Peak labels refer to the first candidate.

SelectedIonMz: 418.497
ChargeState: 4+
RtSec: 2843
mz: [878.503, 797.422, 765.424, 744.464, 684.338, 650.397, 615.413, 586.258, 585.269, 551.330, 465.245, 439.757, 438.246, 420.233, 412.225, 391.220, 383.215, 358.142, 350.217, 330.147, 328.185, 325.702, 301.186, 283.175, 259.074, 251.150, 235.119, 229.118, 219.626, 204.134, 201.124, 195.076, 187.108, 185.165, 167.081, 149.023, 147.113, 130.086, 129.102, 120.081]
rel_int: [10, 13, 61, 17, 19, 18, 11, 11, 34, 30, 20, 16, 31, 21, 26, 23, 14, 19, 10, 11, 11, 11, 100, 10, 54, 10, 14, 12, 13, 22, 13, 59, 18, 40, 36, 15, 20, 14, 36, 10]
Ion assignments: 147.113 [y1], 615.413 [y5], 744.464 [y6], 129.102 [y1-H2O], 130.086 [y1-NH3]
Likeliest peptide: IKELSQEVENLKLK (prob. 0.60)
Likely interfering peptide: QM[+15.9949]VIDVLHPGK (3+), giving 204.134 [y2], 301.186 [y3], 438.246 [y4], 551.330 [y5], 650.397 [y6], 765.424 [y7]

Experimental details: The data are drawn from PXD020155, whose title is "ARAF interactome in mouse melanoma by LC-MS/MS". Biological source: Mus musculus. Enzymatic digestion was performed using trypsin. Setup: Q Exactive HF-X, HCD.